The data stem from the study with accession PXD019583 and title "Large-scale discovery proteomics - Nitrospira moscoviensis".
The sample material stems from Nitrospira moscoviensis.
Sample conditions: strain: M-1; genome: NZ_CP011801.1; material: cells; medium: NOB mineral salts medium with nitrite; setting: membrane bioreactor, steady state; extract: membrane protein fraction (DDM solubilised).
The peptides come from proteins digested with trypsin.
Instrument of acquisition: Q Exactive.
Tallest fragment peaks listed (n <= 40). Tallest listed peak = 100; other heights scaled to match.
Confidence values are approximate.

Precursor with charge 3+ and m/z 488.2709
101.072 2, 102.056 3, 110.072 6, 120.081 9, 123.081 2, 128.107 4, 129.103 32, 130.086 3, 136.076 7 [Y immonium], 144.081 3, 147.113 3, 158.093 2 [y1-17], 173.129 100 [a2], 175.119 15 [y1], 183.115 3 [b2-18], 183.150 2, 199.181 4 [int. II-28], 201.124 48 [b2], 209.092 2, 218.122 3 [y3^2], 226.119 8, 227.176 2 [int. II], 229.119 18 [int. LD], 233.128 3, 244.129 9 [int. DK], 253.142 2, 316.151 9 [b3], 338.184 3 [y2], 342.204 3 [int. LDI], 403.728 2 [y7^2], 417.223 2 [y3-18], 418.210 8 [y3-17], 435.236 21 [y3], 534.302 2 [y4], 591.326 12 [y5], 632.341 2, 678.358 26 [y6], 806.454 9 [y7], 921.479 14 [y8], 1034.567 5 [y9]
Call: SLDIIDKSGVPYR
Assignment confidence: 0.99
Mods: none
Formula: C65H107N17O21
Calculated monoisotopic mass: 1461.7827 Da
Bond coverage: 11 of 12
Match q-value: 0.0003
Protein: Thiamine-binding protein domain-containing protein (NITMOv2_1746, A0A0K2GB19)
Precursor neutral mass: 1461.791 Da
Order not fixed by the main ion series: S1-L2